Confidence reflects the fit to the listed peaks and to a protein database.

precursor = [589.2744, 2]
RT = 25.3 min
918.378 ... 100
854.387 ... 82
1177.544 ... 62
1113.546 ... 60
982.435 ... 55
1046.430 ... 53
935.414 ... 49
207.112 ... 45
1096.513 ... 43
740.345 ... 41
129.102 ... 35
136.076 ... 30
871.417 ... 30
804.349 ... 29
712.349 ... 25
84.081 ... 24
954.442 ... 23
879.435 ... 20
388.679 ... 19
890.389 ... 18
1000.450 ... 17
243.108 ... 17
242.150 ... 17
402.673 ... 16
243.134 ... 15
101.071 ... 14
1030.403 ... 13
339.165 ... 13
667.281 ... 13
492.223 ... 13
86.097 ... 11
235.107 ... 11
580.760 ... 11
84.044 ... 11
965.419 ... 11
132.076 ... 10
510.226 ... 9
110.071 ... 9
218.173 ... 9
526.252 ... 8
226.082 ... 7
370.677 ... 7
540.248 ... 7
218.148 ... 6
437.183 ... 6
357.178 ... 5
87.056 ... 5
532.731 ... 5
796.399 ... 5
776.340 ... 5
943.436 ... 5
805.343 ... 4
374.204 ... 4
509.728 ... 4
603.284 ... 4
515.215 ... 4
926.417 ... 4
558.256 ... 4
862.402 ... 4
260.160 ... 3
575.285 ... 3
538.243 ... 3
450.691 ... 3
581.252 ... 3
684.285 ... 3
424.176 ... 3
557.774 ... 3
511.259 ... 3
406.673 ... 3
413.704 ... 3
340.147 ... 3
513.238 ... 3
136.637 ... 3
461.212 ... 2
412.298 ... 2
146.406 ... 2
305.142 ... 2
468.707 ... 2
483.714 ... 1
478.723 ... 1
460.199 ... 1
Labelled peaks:
y2 +QL 260.160
y3 +N 374.204
y4 +H 511.259
y6 +RE 796.399
y7 +M(+15.99) 943.436
b2 +AY 235.107
b4 +M(+15.99)R 538.243
b5 +E 667.281
b6 +H 804.349
b6(2+) 402.673
b7 +N 918.378
b8 +Q 1046.430
y2-18 242.150
y2-17 243.134
y3-17 357.178
y7-64 879.435
y7-17 926.417
b5-64 603.284
b6-64 740.345
b7-64 854.387
b7-18(2+) 450.691
b8-17(2+) 515.215
a2 207.112
a7 890.389
parent-17(2+) 580.760
Imm-E-18 84.044
Imm-L/I 86.097
Imm-N 87.056
Imm-Q 101.071
Imm-H 110.071
Imm-Y 136.076
Best match: AYM(+15.99)REHNQL 99%
Modified residues: oxidation on M3; Precursor error: -0.3 ppm; Intensity explained: 48%; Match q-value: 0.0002; Species: Homo sapiens; Stretches of unproven order: A1-Y2

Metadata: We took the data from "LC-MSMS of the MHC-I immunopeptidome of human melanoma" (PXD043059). The specimen is from Homo sapiens. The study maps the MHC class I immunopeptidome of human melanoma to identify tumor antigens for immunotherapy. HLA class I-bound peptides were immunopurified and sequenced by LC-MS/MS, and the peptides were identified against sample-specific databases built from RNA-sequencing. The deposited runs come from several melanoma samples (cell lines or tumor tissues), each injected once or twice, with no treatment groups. Sample details: extract: MHC class I immunoprecipitated peptides. Prep note: protease digestion skipped. Acquired on orbitrap.